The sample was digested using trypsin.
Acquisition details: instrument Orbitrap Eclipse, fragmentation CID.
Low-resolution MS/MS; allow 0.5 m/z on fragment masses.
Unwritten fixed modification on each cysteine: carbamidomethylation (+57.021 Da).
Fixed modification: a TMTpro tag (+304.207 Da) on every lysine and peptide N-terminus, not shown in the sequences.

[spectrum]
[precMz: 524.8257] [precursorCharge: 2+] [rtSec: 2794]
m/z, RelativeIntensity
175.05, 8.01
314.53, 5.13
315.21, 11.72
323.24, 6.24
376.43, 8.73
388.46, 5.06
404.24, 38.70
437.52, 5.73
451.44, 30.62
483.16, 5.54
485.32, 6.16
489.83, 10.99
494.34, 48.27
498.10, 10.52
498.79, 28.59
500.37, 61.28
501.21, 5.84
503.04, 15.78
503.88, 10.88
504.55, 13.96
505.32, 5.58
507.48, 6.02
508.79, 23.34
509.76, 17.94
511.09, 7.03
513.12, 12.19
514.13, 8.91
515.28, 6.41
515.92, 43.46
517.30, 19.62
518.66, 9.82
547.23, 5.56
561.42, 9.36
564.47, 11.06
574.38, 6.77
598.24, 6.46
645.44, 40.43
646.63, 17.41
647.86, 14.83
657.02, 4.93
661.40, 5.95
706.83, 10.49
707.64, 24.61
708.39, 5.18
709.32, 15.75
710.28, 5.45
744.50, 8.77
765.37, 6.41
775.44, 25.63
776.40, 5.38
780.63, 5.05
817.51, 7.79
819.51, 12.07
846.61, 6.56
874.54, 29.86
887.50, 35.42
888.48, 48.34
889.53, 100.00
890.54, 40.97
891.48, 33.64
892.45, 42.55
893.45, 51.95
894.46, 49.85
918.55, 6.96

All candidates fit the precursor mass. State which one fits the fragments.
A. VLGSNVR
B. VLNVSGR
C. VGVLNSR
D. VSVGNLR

A = VLGSNVR. A count of matched b and y ions gives 10 for A, 7 for B, 6 for C and 6 for D.

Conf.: 95%
Fragment matches:
515.92: precursor-H2O++
645.44: y6
404.24: b1
874.54: b6
775.44: b5
517.30: b2
646.63: y6 13C
175.05: y1
574.38: b3
846.61: a6
323.24: y6++
661.40: b4
776.40: b5 13C